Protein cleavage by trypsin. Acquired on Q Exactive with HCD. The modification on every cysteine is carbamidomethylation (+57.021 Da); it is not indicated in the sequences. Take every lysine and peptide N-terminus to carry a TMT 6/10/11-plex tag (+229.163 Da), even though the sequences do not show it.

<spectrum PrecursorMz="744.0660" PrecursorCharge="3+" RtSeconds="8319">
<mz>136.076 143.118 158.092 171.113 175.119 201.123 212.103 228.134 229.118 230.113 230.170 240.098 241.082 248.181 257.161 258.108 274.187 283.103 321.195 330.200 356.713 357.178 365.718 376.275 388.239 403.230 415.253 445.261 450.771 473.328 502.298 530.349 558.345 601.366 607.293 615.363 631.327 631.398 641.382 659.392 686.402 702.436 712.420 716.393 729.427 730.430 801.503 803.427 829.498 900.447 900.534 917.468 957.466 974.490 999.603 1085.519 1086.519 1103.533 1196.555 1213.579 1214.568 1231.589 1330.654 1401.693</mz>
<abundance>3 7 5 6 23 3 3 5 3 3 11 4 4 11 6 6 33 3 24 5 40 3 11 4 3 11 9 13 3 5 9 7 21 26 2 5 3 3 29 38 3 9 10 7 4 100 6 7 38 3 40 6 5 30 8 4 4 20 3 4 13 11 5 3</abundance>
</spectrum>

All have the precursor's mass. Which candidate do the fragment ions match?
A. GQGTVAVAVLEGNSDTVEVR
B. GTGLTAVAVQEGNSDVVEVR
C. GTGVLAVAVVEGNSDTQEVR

Candidate B, GTGLTAVAVQEGNSDVVEVR. Matched fragment ions of the b and y series: 5 for A, 21 for B and 5 for C.

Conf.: high
Annotation: 143.118: internal GL-CO, 158.092: y1-NH3, 171.113: internal GL, 175.119: y1, 201.123: internal VE-CO, 228.134: internal VQ, 229.118: internal VE, 230.113: internal QE-CO, 230.170: cleaved tag, 240.098: internal QE-H2O, 257.161: y2-NH3, 258.108: internal QE, 274.187: y2, 357.178: internal VQE, 388.239: b2, 403.230: y3, 445.261: b3, 502.298: y4, 530.349: a4, 558.345: b4, 601.366: y5, 607.293: y11-H2O++, 631.398: a5, 641.382: b5-H2O, 659.392: b5, 702.436: a6, 712.420: b6-H2O, 716.393: y6, 730.430: b6, 801.503: a7, 803.427: y7, 829.498: b7, 900.447: y8-NH3, 900.534: b8, 917.468: y8, 957.466: y9-NH3, 974.490: y9, 999.603: b9, 1085.519: y10-H2O, 1086.519: y10-H2O isotope, 1103.533: y10, 1213.579: y11-H2O, 1214.568: y11-NH3, 1231.589: y11, 1330.654: y12, 1401.693: y13